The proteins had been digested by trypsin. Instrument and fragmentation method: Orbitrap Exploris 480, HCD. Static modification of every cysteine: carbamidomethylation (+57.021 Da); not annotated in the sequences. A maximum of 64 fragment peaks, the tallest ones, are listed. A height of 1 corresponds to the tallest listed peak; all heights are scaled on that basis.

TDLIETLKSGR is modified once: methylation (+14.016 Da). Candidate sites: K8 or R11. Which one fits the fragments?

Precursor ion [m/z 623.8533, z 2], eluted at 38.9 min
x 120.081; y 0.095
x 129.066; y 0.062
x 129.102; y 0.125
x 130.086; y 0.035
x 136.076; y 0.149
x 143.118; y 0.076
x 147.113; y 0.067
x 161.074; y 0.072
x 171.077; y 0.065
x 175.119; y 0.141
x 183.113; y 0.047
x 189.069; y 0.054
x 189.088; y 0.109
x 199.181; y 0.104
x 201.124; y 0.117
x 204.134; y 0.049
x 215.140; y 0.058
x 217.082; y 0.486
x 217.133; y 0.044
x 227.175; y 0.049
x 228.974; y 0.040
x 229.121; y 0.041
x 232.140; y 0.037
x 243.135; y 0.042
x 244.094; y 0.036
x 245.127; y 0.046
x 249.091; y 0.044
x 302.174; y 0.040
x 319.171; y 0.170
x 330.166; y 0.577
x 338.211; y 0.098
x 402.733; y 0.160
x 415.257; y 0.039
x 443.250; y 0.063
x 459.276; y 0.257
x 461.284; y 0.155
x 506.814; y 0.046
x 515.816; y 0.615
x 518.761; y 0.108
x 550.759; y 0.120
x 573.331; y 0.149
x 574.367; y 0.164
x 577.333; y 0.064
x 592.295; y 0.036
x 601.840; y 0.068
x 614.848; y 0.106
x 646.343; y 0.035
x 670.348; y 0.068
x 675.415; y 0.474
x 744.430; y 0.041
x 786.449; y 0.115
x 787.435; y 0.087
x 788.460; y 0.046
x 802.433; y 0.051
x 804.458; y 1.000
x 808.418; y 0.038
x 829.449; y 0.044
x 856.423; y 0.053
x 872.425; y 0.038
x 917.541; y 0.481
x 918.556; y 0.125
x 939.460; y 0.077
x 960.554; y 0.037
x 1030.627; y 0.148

There is a fit between y1 at 175.119, y2 at 232.140 and y3 at 319.171 and K8, and none between y1 at 175.119, y2 at 232.140 and y3 at 319.171 and R11. K8 bears the modification, and the peptide is TDLIETLK[+14.0157]SGR.

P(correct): 90%
Identified fragments: 175.12: y1; 189.09: a2; 199.18: int(LI-CO); 215.14: int(TL); 217.08: b2; 227.18: int(LI); 232.14: y2; 243.14: int(IE); 302.17: a3; 319.17: y3; 330.17: b3; 338.21: y6^2+; 402.73: y7^2+; 415.26: a4; 443.25: b4; 459.28: y8^2+; 461.28: y4; 506.81: y9-H2O^2+; 515.82: y9^2+; 573.33: y10^2+; 574.37: y5; 614.85: prec-H2O^2+; 675.42: y6; 786.45: y7-H2O; 787.44: y7-NH3; 804.46: y7; 917.54: y8; 1030.63: y9